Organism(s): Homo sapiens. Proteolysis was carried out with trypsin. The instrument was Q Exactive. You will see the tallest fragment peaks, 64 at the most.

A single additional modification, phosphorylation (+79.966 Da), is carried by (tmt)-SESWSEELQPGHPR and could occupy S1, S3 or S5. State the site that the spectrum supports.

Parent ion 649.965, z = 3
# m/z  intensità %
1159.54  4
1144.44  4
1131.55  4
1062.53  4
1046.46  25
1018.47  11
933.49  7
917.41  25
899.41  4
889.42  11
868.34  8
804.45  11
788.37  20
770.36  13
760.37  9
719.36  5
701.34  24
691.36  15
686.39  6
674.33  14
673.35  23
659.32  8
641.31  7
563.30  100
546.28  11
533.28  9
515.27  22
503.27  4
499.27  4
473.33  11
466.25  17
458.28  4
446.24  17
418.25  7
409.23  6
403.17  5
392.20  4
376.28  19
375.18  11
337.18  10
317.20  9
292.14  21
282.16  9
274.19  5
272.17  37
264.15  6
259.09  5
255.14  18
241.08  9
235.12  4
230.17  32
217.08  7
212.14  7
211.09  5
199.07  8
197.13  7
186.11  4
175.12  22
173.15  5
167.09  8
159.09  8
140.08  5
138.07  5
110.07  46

Answer: S5 ((tmt)-SESWS(ph)EELQPGHPR). Judged by b3 at 533.28 and b4 at 719.36, the fit is to S5 and not to S3. It is S5, and not S1, that fits b1 at 317.20, b2 at 446.24 and b3 at 533.28.

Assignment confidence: secure, 99%
Marked peaks: 110.07: immonium H | 159.09: immonium W | 175.12: y1 | 199.07: int ES-H2O | 217.08: int ES | 230.17: intact tag | 235.12: int HP | 241.08: int EE-H2O | 255.14: y2-NH3 | 259.09: int EE | 272.17: y2 | 282.16: y5²⁺ | 292.14: int PGH | 317.20: b1 | 392.20: y3-NH3 | 409.23: y3 | 418.25: a2 | 446.24: b2 | 466.25: y4 | 515.27: b3-H2O | 533.28: b3 | 546.28: y5-NH3 | 563.30: y5 | 659.32: y11-H3PO4²⁺ | 674.33: y6-NH3 | 691.36: y6 | 701.34: b4-H2O | 719.36: b4 | 788.37: b5-H3PO4 | 804.45: y7 | 868.34: b5-H2O | 917.41: b6-H3PO4 | 933.49: y8 | 1046.46: b7-H3PO4 | 1062.53: y9 | 1131.55: y10-H3PO4 | 1144.44: b7 | 1159.54: b8-H3PO4